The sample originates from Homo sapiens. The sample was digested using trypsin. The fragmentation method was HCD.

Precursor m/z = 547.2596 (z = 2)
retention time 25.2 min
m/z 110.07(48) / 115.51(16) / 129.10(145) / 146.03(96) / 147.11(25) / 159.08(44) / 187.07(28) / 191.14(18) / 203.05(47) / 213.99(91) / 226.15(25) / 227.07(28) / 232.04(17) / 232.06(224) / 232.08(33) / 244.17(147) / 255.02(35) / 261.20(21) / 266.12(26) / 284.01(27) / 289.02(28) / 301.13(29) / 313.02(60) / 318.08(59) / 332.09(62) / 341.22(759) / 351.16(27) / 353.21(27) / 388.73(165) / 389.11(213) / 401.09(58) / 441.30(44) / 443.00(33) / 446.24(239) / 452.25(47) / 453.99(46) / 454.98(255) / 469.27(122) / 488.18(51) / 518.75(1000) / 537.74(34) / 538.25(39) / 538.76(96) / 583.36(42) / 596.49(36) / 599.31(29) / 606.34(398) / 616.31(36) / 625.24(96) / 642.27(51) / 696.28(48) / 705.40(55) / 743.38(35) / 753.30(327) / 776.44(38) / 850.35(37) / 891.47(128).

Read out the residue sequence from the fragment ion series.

Precursor m/z 547.2596 at 2+ works out to 1092.505 Da neutral mass.

Reading the y ions from the C-terminus, with water plus a proton (19.018) as the start:
y1 147.11: +128.09 = K
y2 244.17: +97.06 = P
y3 341.22: +97.05 = P
y4 469.27: +128.05 = Q
y5 606.34: +137.07 = H
y6 705.40: +99.06 = V
y7 776.44: +71.04 = A
y8 891.47: +115.03 = D
From the last y ion to the whole peptide (MH+): 202.04 = a gap (could be D + S, in either order)

Reading from the N-terminal end, the b series starts at a proton (1.007):
b ion 203.05: +202.04 = a gap (could be D + S, in either order)
b ion 318.08: +115.03 = D
b ion 389.11: +71.03 = A
b ion 488.18: +99.07 = V
b ion 625.24: +137.06 = H
b ion 753.30: +128.06 = Q
b ion 850.35: +97.05 = P
Beyond the last b ion, up to the whole peptide (MH+, less water): 225.15 = a gap (could be K + P, in either order)

Combined: [202.04 Da]DAVHQPPK. These steps give only the mass of each gap.

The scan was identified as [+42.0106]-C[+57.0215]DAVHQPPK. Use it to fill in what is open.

[+42.0106]-C[+57.0215] weighs 202.041, for the gap of 202.04.
The whole peptide comes to 1092.502 Da, against 1092.505 measured.

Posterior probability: 99%
Assigned peaks: 110.07 [Imm-H], 129.10 [y_1-H2O], 147.11 [y_1], 159.08 [DA-CO internal], 187.07 [DA internal], 203.05 [b_1], 226.15 [y_2-H2O], 244.17 [y_2], 266.12 [HQ internal], 318.08 [b_2], 341.22 [y_3], 353.21 [y_6²⁺], 388.73 [y_7²⁺], 389.11 [b_3], 446.24 [y_8²⁺], 452.25 [y_4-NH3], 469.27 [y_4], 488.18 [b_4], 538.25 [p-H2O²⁺], 606.34 [y_5], 625.24 [b_5], 705.40 [y_6], 753.30 [b_6], 776.44 [y_7], 850.35 [b_7], 891.47 [y_8]